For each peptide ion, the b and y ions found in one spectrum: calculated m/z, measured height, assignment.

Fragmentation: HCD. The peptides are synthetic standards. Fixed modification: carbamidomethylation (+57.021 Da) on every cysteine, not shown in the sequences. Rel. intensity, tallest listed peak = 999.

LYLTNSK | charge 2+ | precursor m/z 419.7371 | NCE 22
562.320 ... 999 [y(5)]
725.383 ... 320 [y(6)]
277.155 ... 300 [b(2)]
449.235 ... 180 [y(4)]
348.188 ... 30 [y(3)]
234.145 ... 20 [y(2)]
363.195 ... 20 [y(6)++]
390.239 ... 20 [b(3)]

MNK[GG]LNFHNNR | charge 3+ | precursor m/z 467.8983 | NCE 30
578.802 ... 999 [y(8)++]
635.824 ... 939 [y(9)++]
540.264 ... 909 [y(4)]
801.375 ... 859 [y(6)]
403.205 ... 799 [y(3)]
457.733 ... 699 [y(7)++]
914.459 ... 569 [y(7)]
687.332 ... 470 [y(5)]
401.191 ... 310 [y(6)++]
270.635 ... 290 [y(4)++]
344.170 ... 220 [y(5)++]
246.091 ... 190 [b(2)]
289.162 ... 170 [y(2)]
175.119 ... 160 [y(1)]
488.229 ... 120 [b(3)]
601.313 ... 50 [b(4)]
715.356 ... 40 [b(5)]
358.181 ... 20 [b(5)++]

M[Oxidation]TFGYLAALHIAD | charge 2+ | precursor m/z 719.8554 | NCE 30
249.090 ... 999 [b(2)]
1043.552 ... 539 [y(10)]
455.225 ... 490 [y(4)]
710.383 ... 410 [y(7)]
823.467 ... 370 [y(8)]
986.531 ... 330 [y(9)]
1190.620 ... 310 [y(11)]
396.159 ... 300 [b(3)]
639.346 ... 250 [y(6)]
568.309 ... 210 [y(5)]
453.180 ... 140 [b(4)]
561.276 ... 110 [b(10)++]
1291.668 ... 60 [y(12)]

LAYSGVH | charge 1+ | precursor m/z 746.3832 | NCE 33
156.077 ... 999 [y(1)]
399.199 ... 290 [y(4)]
312.167 ... 210 [y(3)]
255.145 ... 190 [y(2)]
562.262 ... 130 [y(5)]
492.245 ... 90 [b(5)]
591.314 ... 90 [b(6)]
185.128 ... 70 [b(2)]
348.192 ... 50 [b(3)]

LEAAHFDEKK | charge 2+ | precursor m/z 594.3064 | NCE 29
473.243 ... 999 [y(8)++]
243.134 ... 869 [b(2)]
945.479 ... 859 [y(8)]
147.113 ... 669 [y(1)]
803.405 ... 639 [y(6)]
913.405 ... 609 [b(8)]
314.171 ... 500 [b(3)]
537.764 ... 490 [y(9)++]
275.208 ... 470 [y(2)]
784.362 ... 460 [b(7)]
666.346 ... 400 [y(5)]
1041.500 ... 350 [b(9)]
874.442 ... 330 [y(7)]
522.267 ... 320 [b(5)]
404.250 ... 310 [y(3)]
402.206 ... 220 [y(6)++]
519.277 ... 180 [y(4)]
669.336 ... 170 [b(6)]
1074.521 ... 150 [y(9)]
437.725 ... 140 [y(7)++]
385.208 ... 80 [b(4)]
457.206 ... 50 [b(8)++]
521.254 ... 20 [b(9)++]
335.171 ... 10 [b(6)++]

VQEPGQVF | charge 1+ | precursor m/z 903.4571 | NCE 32
547.287 ... 999 [y(5)]
228.134 ... 320 [b(2)]
357.177 ... 190 [b(3)]
639.310 ... 160 [b(6)]
511.251 ... 100 [b(5)]
738.378 ... 90 [b(7)]
166.086 ... 80 [y(1)]
676.330 ... 60 [y(6)]
393.213 ... 50 [y(3)]

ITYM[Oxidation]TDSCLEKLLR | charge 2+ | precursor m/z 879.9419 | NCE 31
1234.646 ... 999 [y(10)]
772.876 ... 989 [y(12)++]
1018.571 ... 729 [y(8)]
823.400 ... 639 [y(13)++]
1133.598 ... 549 [y(9)]
691.344 ... 400 [y(11)++]
401.287 ... 360 [y(3)]
175.119 ... 340 [y(1)]
529.382 ... 330 [y(4)]
215.139 ... 270 [b(2)]
931.539 ... 260 [y(7)]
288.203 ... 240 [y(2)]
658.425 ... 240 [y(5)]
1381.681 ... 240 [y(11)]
771.509 ... 210 [y(6)]
525.238 ... 170 [b(4)]
617.827 ... 150 [y(10)++]
378.202 ... 120 [b(3)]
509.789 ... 100 [y(8)++]
1544.745 ... 100 [y(12)]
626.285 ... 40 [b(5)]
1471.681 ... 40 [b(12)]

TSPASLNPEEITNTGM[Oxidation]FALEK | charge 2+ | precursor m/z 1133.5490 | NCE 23
1039.509 ... 999 [y(19)++]
671.336 ... 360 [b(7)]
1595.762 ... 330 [y(14)]
1127.540 ... 220 [y(10)]
1026.492 ... 160 [y(9)]
557.293 ... 140 [b(6)]
1240.624 ... 130 [y(11)]
1139.558 ... 110 [b(11)]
811.402 ... 90 [y(7)]
1709.805 ... 80 [y(15)]
389.239 ... 70 [y(3)]
912.450 ... 60 [y(8)]
955.464 ... 60 [y(17)++]
276.155 ... 50 [y(2)]
460.277 ... 50 [y(4)]
357.177 ... 40 [b(4)]
855.406 ... 40 [y(15)++]
1369.667 ... 40 [y(12)]
607.345 ... 30 [y(5)]
798.385 ... 30 [y(14)++]
897.431 ... 30 [b(9)]
1455.696 ... 30 [b(14)]
147.113 ... 20 [y(1)]
444.209 ... 20 [b(5)]

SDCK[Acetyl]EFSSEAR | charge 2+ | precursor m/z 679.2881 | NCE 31
825.374 ... 999 [y(7)]
696.331 ... 849 [y(6)]
549.263 ... 490 [y(5)]
995.479 ... 440 [y(8)]
246.156 ... 220 [y(2)]
578.259 ... 210 [y(9)++]
462.231 ... 190 [y(4)]
363.097 ... 110 [b(3)]
1155.510 ... 100 [y(9)]
175.119 ... 90 [y(1)]
203.066 ... 80 [b(2)]
533.202 ... 70 [b(4)]
662.245 ... 70 [b(5)]
375.199 ... 60 [y(3)]
498.243 ... 40 [y(8)++]
809.313 ... 10 [b(6)]

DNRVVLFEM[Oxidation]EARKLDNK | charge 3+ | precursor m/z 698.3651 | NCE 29
698.848 ... 999 [y(11)++]
261.156 ... 683 [y(2)]
916.970 ... 579 [b(15)++]
147.113 ... 368 [y(1)]
859.456 ... 263 [b(14)++]
697.399 ... 158 [b(6)]
973.510 ... 158 [b(8)]
422.754 ... 105 [y(7)++]
584.315 ... 105 [b(5)]
844.468 ... 105 [b(7)]
973.991 ... 105 [b(16)++]
376.183 ... 53 [y(3)]
854.459 ... 53 [y(14)++]

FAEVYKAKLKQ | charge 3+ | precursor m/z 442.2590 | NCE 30
147.076 ... 999 [y(1)]
589.351 ... 989 [y(10)++]
553.832 ... 699 [y(9)++]
589.850 ... 679 [b(10)++]
219.113 ... 430 [b(2)]
489.311 ... 350 [y(8)++]
439.777 ... 340 [y(7)++]
587.388 ... 330 [y(5)]
275.171 ... 210 [y(2)]
878.546 ... 200 [y(7)]
715.482 ... 190 [y(6)]
388.255 ... 100 [y(3)]
348.155 ... 90 [b(3)]
358.245 ... 60 [y(6)++]
447.224 ... 20 [b(4)]